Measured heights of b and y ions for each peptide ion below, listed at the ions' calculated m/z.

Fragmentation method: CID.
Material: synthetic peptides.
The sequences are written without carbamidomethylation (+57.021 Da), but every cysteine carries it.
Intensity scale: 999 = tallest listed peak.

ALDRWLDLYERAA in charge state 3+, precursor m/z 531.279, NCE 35
* 161.092[45] (y2)
* 185.128[75] (b2)
* 300.155[45] (b3)
* 305.153[149] (y5++)
* 317.193[134] (y3)
* 361.695[119] (y6++)
* 378.214[119] (b6++)
* 419.209[89] (y7++)
* 435.727[194] (b7++)
* 446.236[656] (y4)
* 456.257[104] (b4)
* 475.751[164] (y8++)
* 492.269[999] (b8++)
* 573.801[373] (b9++)
* 609.299[760] (y5)
* 638.322[119] (b10++)
* 642.336[89] (b5)
* 646.841[149] (y10++)
* 704.354[626] (y11++)
* 716.373[164] (b11++)
* 722.383[134] (y6)
* 751.891[343] (b12++)
* 755.420[104] (b6)
* 760.896[119] (y12++)
* 837.410[149] (y7)
* 870.447[224] (b7)
* 983.531[119] (b8)

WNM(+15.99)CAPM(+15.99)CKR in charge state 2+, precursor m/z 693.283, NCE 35
* 301.130[154] (b2)
* 303.214[77] (y2)
* 448.165[128] (b3)
* 463.245[154] (y3)
* 469.704[51] (y7++)
* 543.222[871] (y8++)
* 600.243[359] (y9++)
* 606.227[205] (b9++)
* 608.196[205] (b4)
* 610.280[102] (y4)
* 679.233[359] (b5)
* 707.333[999] (y5)
* 778.370[384] (y6)
* 923.321[102] (b7)
* 938.401[538] (y7)
* 1083.351[26] (b8)
* 1085.436[205] (y8)
* 1211.446[205] (b9)

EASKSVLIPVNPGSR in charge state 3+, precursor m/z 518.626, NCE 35
* 265.638[10] (y5++)
* 363.698[999] (y7++)
* 414.745[140] (b8++)
* 416.225[60] (y4)
* 420.240[50] (y8++)
* 463.271[20] (b9++)
* 512.805[40] (b10++)
* 530.268[70] (y5)
* 569.827[20] (b11++)
* 629.337[30] (y6)
* 715.398[60] (b7)
* 726.389[400] (y7)
* 828.483[250] (b8)

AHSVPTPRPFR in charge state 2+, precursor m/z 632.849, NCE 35
* 209.103[483] (b2)
* 296.135[290] (b3)
* 297.156[75] (b6++)
* 336.701[11] (y5++)
* 345.682[21] (b7++)
* 387.224[21] (y6++)
* 395.204[150] (b4)
* 419.240[387] (y3)
* 423.733[54] (b8++)
* 435.751[140] (y7++)
* 472.259[64] (b9++)
* 485.285[247] (y8++)
* 492.257[43] (b5)
* 528.801[247] (y9++)
* 545.793[118] (b10++)
* 575.341[193] (y4)
* 593.304[150] (b6)
* 597.331[258] (y10++)
* 672.394[150] (y5)
* 690.357[21] (b7)
* 773.442[64] (y6)
* 846.458[333] (b8)
* 870.494[999] (y7)
* 943.511[21] (b9)
* 969.563[118] (y8)
* 1056.595[215] (y9)
* 1090.579[290] (b10)

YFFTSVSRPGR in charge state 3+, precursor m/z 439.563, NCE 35
* 311.139[130] (b2)
* 379.717[30] (y7++)
* 430.241[120] (y8++)
* 494.748[50] (b8++)
* 503.775[999] (y9++)
* 577.309[110] (y10++)

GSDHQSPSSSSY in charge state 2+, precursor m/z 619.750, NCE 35
* 182.081[110] (y1)
* 269.113[639] (y2)
* 356.145[100] (y3)
* 397.147[70] (b4)
* 442.181[40] (b9++)
* 443.177[90] (y4)
* 485.697[150] (b10++)
* 525.205[180] (b5)
* 529.213[999] (b11++)
* 530.209[80] (y5)
* 547.723[30] (y10++)
* 591.239[40] (y11++)
* 612.237[569] (b6)
* 627.262[360] (y6)
* 709.290[80] (b7)
* 714.294[170] (y7)
* 796.322[310] (b8)
* 842.353[60] (y8)
* 883.354[310] (b9)
* 970.386[759] (b10)
* 979.412[20] (y9)
* 1057.418[140] (b11)

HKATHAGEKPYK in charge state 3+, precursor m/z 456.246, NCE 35
* 266.161[68] (b2)
* 288.156[250] (b5++)
* 310.176[159] (y2)
* 323.675[340] (b6++)
* 361.198[227] (y6++)
* 396.716[250] (y7++)
* 407.229[45] (y3)
* 416.707[340] (b8++)
* 438.246[999] (b4)
* 465.246[114] (y8++)
* 480.754[45] (b9++)
* 515.769[23] (y9++)
* 535.324[45] (y4)
* 551.288[295] (y10++)
* 575.305[68] (b5)
* 610.812[136] (b11++)
* 615.336[295] (y11++)
* 646.342[45] (b6)
* 703.363[68] (b7)
* 721.388[227] (y6)
* 792.425[114] (y7)
* 832.406[23] (b8)

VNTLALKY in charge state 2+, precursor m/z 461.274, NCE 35
* 182.081[764] (y1)
* 214.119[323] (b2)
* 310.176[470] (y2)
* 315.166[176] (b3)
* 370.737[264] (b7++)
* 411.740[59] (y7++)
* 423.260[294] (y3)
* 428.250[88] (b4)
* 494.297[441] (y4)
* 499.287[118] (b5)
* 607.381[264] (y5)
* 612.372[529] (b6)
* 708.429[705] (y6)
* 740.466[999] (b7)
* 822.472[118] (y7)

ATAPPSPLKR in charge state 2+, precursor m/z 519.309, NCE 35
* 175.119[30] (y1)
* 349.221[50] (y6++)
* 397.748[999] (y7++)
* 433.266[290] (y8++)
* 483.790[40] (y9++)
* 513.351[20] (y4)
* 600.383[20] (y5)
* 697.436[110] (y6)
* 794.488[130] (y7)
* 863.499[10] (b9)
* 865.525[20] (y8)

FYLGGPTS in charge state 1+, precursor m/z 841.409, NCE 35
* 304.150[250] (y3)
* 311.139[30] (b2)
* 361.172[140] (y4)
* 418.193[280] (y5)
* 424.223[30] (b3)
* 481.245[40] (b4)
* 531.277[999] (y6)
* 538.266[270] (b5)
* 635.319[60] (b6)
* 694.341[40] (y7)
* 736.366[579] (b7)